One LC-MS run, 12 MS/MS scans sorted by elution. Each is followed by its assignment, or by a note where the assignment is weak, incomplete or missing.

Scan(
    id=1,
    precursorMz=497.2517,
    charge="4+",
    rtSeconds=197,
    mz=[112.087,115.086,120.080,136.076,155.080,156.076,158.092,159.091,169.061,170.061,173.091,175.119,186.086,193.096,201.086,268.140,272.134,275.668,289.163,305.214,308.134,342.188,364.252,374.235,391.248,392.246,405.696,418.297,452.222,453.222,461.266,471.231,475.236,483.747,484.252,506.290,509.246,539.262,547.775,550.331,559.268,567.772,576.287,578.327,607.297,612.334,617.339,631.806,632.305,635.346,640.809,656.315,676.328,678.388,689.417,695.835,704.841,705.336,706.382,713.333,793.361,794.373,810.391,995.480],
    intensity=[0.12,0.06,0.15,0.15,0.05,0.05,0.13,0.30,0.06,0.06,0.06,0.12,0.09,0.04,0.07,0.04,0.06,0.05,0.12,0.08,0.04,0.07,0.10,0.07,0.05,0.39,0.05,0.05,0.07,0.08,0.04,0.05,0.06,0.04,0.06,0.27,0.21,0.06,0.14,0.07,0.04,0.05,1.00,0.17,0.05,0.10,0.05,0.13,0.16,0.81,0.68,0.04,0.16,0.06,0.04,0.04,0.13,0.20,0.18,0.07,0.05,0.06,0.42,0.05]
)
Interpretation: [TMTpro]-SWGAEGQRPGFGYGGR
Confidence in the match: secure, 99%
Next best: none close
Error: -2.6 ppm | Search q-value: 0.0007 | Peptide ends: one end was not made by the enzyme
Annotation:
* 112.087 = imm. R-NH3
* 120.080 = imm. F
* 136.076 = imm. Y
* 155.080 = int. PG
* 158.092 = y1-NH3
* 159.091 = imm. W
* 173.091 = int. AE-CO
* 175.119 = y1
* 186.086 = int. GQ
* 201.086 = int. AE
* 272.134 = y3-NH3
* 289.163 = y3
* 305.214 = tag ion
* 342.188 = int. GQR
* 364.252 = a1
* 392.246 = b1
* 405.696 = y8(2+)
* 452.222 = y4
* 471.231 = int. EGQR
* 475.236 = y9-NH3(2+)
* 483.747 = y9(2+)
* 509.246 = y5
* 539.262 = y10-NH3(2+)
* 547.775 = y10(2+)
* 550.331 = a2
* 567.772 = y11-NH3(2+)
* 576.287 = y11(2+)
* 578.327 = b2
* 617.339 = b3-H2O
* 631.806 = y12-H2O(2+)
* 632.305 = y12-NH3(2+)
* 635.346 = b3
* 640.809 = y12(2+)
* 656.315 = y6
* 676.328 = y13(2+)
* 678.388 = a4
* 695.835 = y14-H2O(2+)
* 704.841 = y14(2+)
* 706.382 = b4
* 713.333 = y7
* 793.361 = y8-NH3
* 810.391 = y8

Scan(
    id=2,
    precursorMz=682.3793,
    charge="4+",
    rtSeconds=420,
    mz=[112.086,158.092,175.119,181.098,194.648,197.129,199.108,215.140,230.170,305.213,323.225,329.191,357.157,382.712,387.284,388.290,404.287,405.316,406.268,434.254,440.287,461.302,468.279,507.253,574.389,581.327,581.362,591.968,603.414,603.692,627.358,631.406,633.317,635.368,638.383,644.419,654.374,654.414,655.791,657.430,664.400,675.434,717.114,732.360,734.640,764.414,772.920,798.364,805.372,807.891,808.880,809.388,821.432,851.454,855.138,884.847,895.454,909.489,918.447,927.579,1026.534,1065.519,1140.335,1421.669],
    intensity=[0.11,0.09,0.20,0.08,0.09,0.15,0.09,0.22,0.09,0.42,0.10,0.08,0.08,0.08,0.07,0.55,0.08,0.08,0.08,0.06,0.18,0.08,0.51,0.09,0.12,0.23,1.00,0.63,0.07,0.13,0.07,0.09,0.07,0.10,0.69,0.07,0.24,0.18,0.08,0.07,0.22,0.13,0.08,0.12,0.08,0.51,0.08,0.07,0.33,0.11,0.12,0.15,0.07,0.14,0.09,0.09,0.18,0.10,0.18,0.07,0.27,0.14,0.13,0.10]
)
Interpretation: ELK[TMTpro]PTK[TMTpro]PMQFLGDEETVR
Confidence in the match: probable, 90%
Next best: none close
Error: -3.3 ppm | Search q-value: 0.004
Annotation:
* 112.086 = imm. R-NH3
* 158.092 = y1-NH3
* 175.119 = y1
* 215.140 = a2
* 305.213 = tag ion
* 603.692 = b10(3+)
* 633.317 = y5
* 644.419 = b6-H2O(2+)
* 657.430 = b3-H2O
* 675.434 = b3
* 805.372 = y7
* 851.454 = b17(3+)
* 918.447 = y8
* 1026.534 = y15(2+)
* 1065.519 = y9
* 1421.669 = y12

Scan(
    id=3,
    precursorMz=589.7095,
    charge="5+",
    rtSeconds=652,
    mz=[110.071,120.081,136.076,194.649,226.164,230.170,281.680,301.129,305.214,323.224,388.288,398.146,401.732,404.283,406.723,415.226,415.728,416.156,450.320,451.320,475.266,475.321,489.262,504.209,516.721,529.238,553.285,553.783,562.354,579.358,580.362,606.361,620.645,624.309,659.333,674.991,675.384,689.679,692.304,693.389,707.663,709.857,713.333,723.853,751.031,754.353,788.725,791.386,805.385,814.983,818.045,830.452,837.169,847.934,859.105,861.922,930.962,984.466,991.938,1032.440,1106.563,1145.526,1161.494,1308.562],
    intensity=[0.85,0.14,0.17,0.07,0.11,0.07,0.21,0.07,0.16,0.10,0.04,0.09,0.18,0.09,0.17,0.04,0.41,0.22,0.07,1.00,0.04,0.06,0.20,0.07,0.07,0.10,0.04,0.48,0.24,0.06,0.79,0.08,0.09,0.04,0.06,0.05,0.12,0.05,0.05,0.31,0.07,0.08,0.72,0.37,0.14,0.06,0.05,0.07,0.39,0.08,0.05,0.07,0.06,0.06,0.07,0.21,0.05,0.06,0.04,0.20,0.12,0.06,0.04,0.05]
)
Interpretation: [TMTpro]-VAMSHFEPNEYIHYDLLEK[TMTpro] with an M+1 precursor
Confidence in the match: secure, 99%
Next best: none close
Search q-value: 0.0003
Annotation:
* 110.071 = imm. H
* 120.081 = imm. F
* 136.076 = imm. Y
* 226.164 = y1(2+)
* 281.680 = y2-H2O(2+)
* 301.129 = int. HY
* 305.214 = tag ion
* 404.283 = b1
* 406.723 = b5-H2O(2+)
* 415.728 = b5(2+)
* 416.156 = int. HYD
* 451.320 = y1
* 475.321 = b2
* 489.262 = b6(2+)
* 504.209 = int. PNEY
* 529.238 = int. IHYD
* 553.783 = b7(2+)
* 562.354 = y2-H2O
* 580.362 = y2
* 606.361 = b3
* 620.645 = b13(3+)
* 659.333 = b9(2+)
* 674.991 = b14(3+)
* 675.384 = b4-H2O
* 693.389 = b4
* 713.333 = b15(3+)
* 723.853 = b10(2+)
* 751.031 = b16(3+)
* 754.353 = int. PNEYIH
* 788.725 = b17(3+)
* 805.385 = b11(2+)
* 830.452 = b5
* 861.922 = b12(2+)
* 1106.563 = b7

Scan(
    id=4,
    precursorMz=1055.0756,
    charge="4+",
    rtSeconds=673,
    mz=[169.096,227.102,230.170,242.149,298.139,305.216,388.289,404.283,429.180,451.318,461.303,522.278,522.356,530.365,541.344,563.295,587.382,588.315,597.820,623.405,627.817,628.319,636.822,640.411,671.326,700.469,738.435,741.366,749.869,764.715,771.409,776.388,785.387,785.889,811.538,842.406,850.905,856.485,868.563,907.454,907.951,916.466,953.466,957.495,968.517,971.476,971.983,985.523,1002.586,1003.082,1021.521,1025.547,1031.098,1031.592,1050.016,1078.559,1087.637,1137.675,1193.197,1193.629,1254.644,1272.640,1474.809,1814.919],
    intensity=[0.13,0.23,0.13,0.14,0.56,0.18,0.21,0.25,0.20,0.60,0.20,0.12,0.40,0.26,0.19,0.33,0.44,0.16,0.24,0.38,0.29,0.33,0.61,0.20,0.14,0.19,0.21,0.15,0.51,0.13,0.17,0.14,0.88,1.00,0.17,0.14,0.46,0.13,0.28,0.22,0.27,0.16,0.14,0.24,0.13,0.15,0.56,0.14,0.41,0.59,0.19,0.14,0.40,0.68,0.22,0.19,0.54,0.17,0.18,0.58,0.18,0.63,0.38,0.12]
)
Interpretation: [TMTpro]-VHVSEEGTEPEAMLQVLGPK[TMTpro]PALPAGTEDTAK[TMTpro] with an M+3 precursor
Confidence in the match: probable, 95%
Next best: none close
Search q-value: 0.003
Annotation:
* 169.096 = int. PA
* 227.102 = int. EP
* 242.149 = int. LQ
* 298.139 = int. PEA
* 305.216 = tag ion
* 404.283 = b1
* 429.180 = int. PEAM
* 451.318 = y1
* 522.356 = y2
* 530.365 = int. PK[TMTpro]
* 541.344 = b2
* 563.295 = b8-H2O(2+)
* 587.382 = int. GPK[TMTpro]
* 588.315 = y9-H2O(2+)
* 623.405 = y3
* 627.817 = b9-H2O(2+)
* 628.319 = b9-H2O(2+)+i
* 636.822 = b9(2+)
* 640.411 = b3
* 700.469 = int. LGPK[TMTpro]
* 738.435 = y4
* 749.869 = b11(2+)
* 776.388 = b12-H2O(2+)
* 785.387 = b12(2+)
* 785.889 = b12(2+)+i
* 811.538 = int. PK[TMTpro]PAL
* 850.905 = b13(2+)
* 856.485 = b5
* 907.454 = b14(2+)
* 907.951 = b14(2+)+i
* 968.517 = y6
* 971.476 = b15(2+)
* 971.983 = b15(2+)+i
* 985.523 = b6
* 1002.586 = y14(2+)
* 1003.082 = y14(2+)+i
* 1025.547 = y7
* 1031.098 = y15(2+)
* 1031.592 = y15(2+)+i
* 1078.559 = y8-H2O
* 1087.637 = y16(2+)
* 1193.629 = y9
* 1254.644 = b9-H2O
* 1272.640 = b9
* 1474.809 = y12

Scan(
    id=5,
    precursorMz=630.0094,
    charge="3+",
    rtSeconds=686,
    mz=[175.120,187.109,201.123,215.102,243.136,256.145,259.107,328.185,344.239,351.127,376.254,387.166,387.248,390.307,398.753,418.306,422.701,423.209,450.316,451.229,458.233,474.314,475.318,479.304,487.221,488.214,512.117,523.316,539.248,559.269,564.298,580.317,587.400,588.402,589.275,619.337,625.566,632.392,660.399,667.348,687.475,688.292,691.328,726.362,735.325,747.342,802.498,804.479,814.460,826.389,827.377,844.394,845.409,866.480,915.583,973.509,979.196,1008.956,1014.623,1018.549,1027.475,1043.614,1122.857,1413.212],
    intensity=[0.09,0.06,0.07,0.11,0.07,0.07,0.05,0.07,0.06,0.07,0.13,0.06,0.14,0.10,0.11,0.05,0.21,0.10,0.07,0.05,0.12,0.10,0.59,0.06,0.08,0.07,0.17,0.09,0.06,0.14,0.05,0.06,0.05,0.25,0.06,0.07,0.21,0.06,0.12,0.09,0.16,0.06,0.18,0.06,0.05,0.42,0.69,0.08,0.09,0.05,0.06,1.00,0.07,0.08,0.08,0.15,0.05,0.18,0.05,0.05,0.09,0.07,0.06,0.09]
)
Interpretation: [TMTpro]-AVLVDLEPGTMDS[Dehydrated]VR
Confidence in the match: uncertain, 45%
Next best: [TMTpro]-AVLVDLEPGTMD[Dehydrated]SVR [uncertain, 40%]
Annotation (top candidate):
* 175.120 = y1
* 215.102 = int. VD
* 328.185 = int. LVD
* 376.254 = b1
* 387.166 = int. PGTM
* 422.701 = y8(2+)
* 458.233 = y4
* 475.318 = b2
* 487.221 = y9(2+)
* 588.402 = b3
* 589.275 = y5
* 687.475 = b4
* 747.342 = y7
* 802.498 = b5
* 826.389 = y8-H2O
* 827.377 = y8-NH3
* 844.394 = y8
* 915.583 = b6

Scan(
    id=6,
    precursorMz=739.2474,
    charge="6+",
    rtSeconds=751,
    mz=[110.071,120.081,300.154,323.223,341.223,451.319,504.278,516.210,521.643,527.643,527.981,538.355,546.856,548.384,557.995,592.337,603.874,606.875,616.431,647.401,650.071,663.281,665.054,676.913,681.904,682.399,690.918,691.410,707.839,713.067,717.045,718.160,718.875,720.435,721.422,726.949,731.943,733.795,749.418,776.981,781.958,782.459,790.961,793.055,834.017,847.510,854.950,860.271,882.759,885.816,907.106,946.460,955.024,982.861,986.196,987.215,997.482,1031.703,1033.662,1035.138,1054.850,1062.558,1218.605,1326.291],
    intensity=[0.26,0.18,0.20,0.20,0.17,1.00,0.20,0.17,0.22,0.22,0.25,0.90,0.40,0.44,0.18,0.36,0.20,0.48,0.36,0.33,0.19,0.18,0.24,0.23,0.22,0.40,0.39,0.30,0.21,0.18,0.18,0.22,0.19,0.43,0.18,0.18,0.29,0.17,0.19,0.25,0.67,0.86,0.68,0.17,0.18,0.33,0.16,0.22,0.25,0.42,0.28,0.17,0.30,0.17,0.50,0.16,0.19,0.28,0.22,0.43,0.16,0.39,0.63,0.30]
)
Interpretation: [TMTpro]-K[TMTpro]VQGAGGSSVTLVAEVNVSQTVDADRLDLEELSK[TMTpro] with an M+3 precursor
Confidence in the match: uncertain, 60%
Next best: none close
Annotation:
* 300.154 = int. VAE
* 451.319 = y1
* 538.355 = y2
* 546.856 = b5(2+)
* 603.874 = b7(2+)
* 647.401 = b8(2+)
* 681.904 = b9-H2O(2+)
* 682.399 = b9-NH3(2+)
* 690.918 = b9(2+)
* 731.943 = b10-NH3(2+)
* 781.958 = b11-H2O(2+)
* 782.459 = b11-NH3(2+)
* 790.961 = b11(2+)
* 847.510 = b12(2+)

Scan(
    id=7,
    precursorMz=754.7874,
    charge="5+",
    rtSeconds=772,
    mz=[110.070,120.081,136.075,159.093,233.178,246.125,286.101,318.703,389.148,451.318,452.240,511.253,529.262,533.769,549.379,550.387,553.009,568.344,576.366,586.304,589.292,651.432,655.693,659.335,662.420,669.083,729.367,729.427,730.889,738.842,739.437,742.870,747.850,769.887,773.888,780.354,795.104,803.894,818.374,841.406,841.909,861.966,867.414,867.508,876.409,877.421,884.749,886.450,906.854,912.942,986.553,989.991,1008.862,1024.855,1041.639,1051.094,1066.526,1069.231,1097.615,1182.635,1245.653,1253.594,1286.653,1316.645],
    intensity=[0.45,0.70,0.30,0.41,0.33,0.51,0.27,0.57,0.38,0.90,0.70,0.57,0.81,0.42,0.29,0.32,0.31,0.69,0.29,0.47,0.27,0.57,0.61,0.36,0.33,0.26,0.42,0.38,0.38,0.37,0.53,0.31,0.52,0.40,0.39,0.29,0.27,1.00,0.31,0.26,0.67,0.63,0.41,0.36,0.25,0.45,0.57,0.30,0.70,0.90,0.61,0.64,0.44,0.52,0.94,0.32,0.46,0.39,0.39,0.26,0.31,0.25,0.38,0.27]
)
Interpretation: [TMTpro]-GQFHEYQESTIGAAFLTQTVC[Carbamidomethyl]LDDTTVK[TMTpro] with an M+2 precursor
Confidence in the match: probable, 85%
Next best: none close
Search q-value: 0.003
Annotation:
* 110.070 = imm. H
* 120.081 = imm. F
* 136.075 = imm. Y
* 389.148 = int. C[Carbamidomethyl]LD
* 451.318 = y1
* 452.240 = b5(2+)
* 533.769 = b6(2+)
* 550.387 = y2
* 651.432 = y3
* 747.850 = b10-NH3(2+)
* 803.894 = b11-H2O(2+)
* 841.406 = b12(2+)
* 841.909 = b12(2+)+i
* 867.508 = y5
* 1066.526 = b6

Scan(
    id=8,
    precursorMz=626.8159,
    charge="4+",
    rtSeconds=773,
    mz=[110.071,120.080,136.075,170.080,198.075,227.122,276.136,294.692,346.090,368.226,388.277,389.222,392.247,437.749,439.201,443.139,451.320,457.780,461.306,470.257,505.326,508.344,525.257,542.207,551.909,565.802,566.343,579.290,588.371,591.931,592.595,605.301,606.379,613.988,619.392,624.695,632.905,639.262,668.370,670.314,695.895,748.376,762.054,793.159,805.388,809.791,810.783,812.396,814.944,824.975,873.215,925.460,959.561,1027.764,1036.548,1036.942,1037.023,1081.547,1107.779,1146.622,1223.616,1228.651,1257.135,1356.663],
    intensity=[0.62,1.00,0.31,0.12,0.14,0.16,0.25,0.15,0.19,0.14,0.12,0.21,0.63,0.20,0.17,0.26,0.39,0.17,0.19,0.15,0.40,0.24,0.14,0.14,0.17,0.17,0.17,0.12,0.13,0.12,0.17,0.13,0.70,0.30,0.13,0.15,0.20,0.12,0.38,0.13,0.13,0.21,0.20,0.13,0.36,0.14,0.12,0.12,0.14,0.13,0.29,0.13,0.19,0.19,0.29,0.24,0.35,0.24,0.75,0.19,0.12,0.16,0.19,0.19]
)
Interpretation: [TMTpro]-SLTPDDDVFQYLAHTYASR with an M+1 precursor
Confidence in the match: favoured, 70%
Next best: none close
Annotation:
* 110.071 = imm. H
* 120.080 = imm. F
* 136.075 = imm. Y
* 392.247 = b1
* 443.139 = int. PDDD
* 505.326 = b2
* 542.207 = int. PDDDV
* 579.290 = y5-H2O
* 588.371 = b3-H2O
* 605.301 = y10(2+)
* 606.379 = b3
* 670.314 = y11-NH3(2+)
* 805.388 = y7
* 1081.547 = y9
* 1356.663 = y11

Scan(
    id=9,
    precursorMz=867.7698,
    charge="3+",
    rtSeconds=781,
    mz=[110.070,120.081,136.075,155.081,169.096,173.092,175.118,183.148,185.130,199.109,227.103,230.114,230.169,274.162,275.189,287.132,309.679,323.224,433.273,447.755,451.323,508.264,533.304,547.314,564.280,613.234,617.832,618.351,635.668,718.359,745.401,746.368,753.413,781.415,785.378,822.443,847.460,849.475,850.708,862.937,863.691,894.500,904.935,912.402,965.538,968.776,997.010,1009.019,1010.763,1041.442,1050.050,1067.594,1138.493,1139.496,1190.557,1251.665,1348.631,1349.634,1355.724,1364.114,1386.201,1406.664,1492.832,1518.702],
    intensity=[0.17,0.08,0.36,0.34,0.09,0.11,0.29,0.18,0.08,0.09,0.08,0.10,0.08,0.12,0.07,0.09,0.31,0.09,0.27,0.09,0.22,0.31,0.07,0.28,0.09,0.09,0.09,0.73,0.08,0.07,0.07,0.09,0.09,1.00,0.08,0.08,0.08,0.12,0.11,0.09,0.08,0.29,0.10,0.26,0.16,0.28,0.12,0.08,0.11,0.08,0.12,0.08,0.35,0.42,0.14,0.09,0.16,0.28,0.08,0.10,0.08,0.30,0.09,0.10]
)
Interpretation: [TMTpro]-QNAYIATQGPLPETMGDFWR with an M+2 precursor
Confidence in the match: secure, 99%
Next best: none close
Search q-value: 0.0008
Annotation:
* 120.081 = imm. F
* 136.075 = imm. Y
* 155.081 = int. GP
* 173.092 = int. AT
* 175.118 = y1
* 199.109 = int. PE-CO
* 227.103 = int. PE
* 230.114 = int. TQ
* 287.132 = int. TQG
* 433.273 = b1
* 508.264 = y3
* 547.314 = b2
* 618.351 = b3
* 781.415 = b4
* 894.500 = b5
* 912.402 = y7
* 965.538 = b6
* 1041.442 = y8
* 1138.493 = y9
* 1139.496 = y9+i
* 1251.665 = b9
* 1348.631 = y11
* 1349.634 = y11+i

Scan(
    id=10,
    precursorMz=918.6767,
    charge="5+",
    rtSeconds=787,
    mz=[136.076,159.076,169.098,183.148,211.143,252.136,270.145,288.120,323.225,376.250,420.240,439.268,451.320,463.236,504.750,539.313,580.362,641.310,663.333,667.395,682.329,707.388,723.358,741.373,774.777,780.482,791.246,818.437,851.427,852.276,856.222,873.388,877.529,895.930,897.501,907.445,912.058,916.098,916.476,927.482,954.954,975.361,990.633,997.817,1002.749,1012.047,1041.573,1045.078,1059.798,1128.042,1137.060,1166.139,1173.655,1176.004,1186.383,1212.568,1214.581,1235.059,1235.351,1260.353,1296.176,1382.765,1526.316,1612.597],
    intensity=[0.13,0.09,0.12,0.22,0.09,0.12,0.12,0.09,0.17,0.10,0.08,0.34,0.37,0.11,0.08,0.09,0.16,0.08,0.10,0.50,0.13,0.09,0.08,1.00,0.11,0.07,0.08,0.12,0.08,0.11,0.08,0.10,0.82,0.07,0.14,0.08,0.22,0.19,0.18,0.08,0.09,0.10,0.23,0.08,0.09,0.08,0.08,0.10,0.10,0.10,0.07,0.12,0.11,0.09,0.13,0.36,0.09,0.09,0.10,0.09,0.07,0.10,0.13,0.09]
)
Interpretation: [TMTpro]-AYSDPSTGEPATYGELQQRC[Carbamidomethyl]RPDQ[Deamidated]LTGLSLLPLSEK[TMTpro] with an M+2 precursor
Confidence in the match: outside chance, 25%
Next best: [TMTpro]-AYSDPSTGEPATYGELQ[Deamidated]QRC[Carbamidomethyl]RPDQLTGLSLLPLSEK[TMTpro] with an M+2 precursor [outside chance, 25%]; [TMTpro]-AYSDPSTGEPATYGELQQ[Deamidated]RC[Carbamidomethyl]RPDQLTGLSLLPLSEK[TMTpro] with an M+2 precursor [outside chance, 25%]; [TMTpro]-AYSDPSTGEPATYGELQQRC[Carbamidomethyl]RPDQLTGLSLLPLSEK[TMTpro] with an M+3 precursor [outside chance, 15%]
Annotation (top candidate):
* 136.076 = imm. Y
* 159.076 = int. TG
* 169.098 = int. PA
* 183.148 = int. LP-CO
* 211.143 = int. LP
* 252.136 = int. PAT-H2O
* 270.145 = int. PAT
* 288.120 = int. TGE
* 376.250 = b1
* 439.268 = y5(2+)
* 451.320 = y1
* 539.313 = b2
* 580.362 = y2
* 667.395 = y3
* 723.358 = b4-H2O
* 741.373 = b4
* 780.482 = y4
* 877.529 = y5
* 907.445 = b6-H2O
* 1212.568 = b9

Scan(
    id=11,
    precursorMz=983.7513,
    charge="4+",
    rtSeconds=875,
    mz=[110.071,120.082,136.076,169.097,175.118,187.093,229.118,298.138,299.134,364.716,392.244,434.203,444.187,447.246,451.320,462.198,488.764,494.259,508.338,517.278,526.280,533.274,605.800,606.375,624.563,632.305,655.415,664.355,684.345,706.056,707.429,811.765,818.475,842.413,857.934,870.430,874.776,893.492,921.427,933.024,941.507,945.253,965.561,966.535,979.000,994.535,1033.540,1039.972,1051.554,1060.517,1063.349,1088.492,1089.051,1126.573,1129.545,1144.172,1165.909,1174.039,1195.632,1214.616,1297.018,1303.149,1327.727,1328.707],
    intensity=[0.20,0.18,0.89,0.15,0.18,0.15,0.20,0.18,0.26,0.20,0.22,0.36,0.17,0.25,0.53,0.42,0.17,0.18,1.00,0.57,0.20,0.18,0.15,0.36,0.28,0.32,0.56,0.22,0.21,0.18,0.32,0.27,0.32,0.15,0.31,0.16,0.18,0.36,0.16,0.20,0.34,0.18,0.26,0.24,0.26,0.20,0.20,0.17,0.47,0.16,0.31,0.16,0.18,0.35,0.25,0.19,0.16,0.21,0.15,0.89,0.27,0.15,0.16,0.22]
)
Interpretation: [TMTpro]-SLTTGETGYIPSNYVAPVDSIQAEEWYFGK[TMTpro] with an M+1 precursor
Confidence in the match: favoured, 80%
Next best: [TMTpro]-SLTTGETGYIPSN[Deamidated]YVAPVDSIQAEEWYFGK[TMTpro] [outside chance, 5%]
Annotation (top candidate):
* 120.082 = imm. F
* 136.076 = imm. Y
* 169.097 = int. AP
* 299.134 = int. PSN
* 392.244 = b1
* 451.320 = y1
* 462.198 = int. PSNY
* 494.259 = y5-NH3(2+)
* 508.338 = y2
* 606.375 = b3
* 632.305 = int. PSNYVA
* 655.415 = y3
* 707.429 = b4
* 818.475 = y4
* 893.492 = b6
* 966.535 = a7
* 979.000 = parent-H2O(4+)
* 994.535 = b7
* 1033.540 = b8-H2O
* 1051.554 = b8
* 1214.616 = b9
* 1327.727 = b10

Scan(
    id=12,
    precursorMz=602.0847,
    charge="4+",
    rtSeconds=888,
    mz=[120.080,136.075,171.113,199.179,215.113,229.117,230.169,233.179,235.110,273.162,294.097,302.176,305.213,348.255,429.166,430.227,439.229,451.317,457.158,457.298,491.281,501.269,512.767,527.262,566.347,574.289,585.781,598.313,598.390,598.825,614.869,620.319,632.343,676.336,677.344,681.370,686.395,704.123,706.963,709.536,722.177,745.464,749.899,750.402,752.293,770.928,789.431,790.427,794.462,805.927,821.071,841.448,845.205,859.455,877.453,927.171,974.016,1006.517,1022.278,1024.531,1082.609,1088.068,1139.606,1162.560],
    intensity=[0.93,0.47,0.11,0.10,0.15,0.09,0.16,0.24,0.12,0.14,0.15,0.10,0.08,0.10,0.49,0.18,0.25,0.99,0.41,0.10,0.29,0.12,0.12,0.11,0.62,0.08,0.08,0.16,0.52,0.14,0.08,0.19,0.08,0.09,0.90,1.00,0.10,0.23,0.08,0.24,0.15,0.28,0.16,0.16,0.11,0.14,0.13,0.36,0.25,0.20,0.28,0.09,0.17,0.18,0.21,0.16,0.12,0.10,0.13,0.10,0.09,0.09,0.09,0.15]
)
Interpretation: [TMTpro]-ADEGISFRGLFIIDDK[TMTpro] with an M+1 precursor
Confidence in the match: probable, 90%
Next best: none close
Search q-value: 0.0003
Annotation:
* 120.080 = imm. F
* 171.113 = int. GI
* 229.117 = int. ID
* 235.110 = int. SF
* 305.213 = tag ion
* 348.255 = a1
* 451.317 = y1
* 491.281 = b2
* 566.347 = y2
* 620.319 = b3
* 677.344 = b4
* 681.370 = y3
* 790.427 = b5
* 794.462 = y4
* 859.455 = b6-H2O
* 877.453 = b6
* 1006.517 = b7-H2O
* 1024.531 = b7

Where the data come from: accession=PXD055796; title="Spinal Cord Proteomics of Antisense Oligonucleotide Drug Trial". The sample was sourced from Homo sapiens. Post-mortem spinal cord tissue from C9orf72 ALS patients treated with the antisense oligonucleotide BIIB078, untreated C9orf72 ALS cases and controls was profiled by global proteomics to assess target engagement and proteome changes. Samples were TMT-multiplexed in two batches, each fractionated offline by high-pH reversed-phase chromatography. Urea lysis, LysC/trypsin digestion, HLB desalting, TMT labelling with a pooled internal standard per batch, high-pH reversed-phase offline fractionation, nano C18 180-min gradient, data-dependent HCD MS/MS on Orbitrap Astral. Sample details: run type: fraction series; material: spinal cord tissue; extract: high-pH reversed-phase peptide fraction; fraction: 86. Protein digestion was performed with trypsin. Measured on Orbitrap Astral (HCD).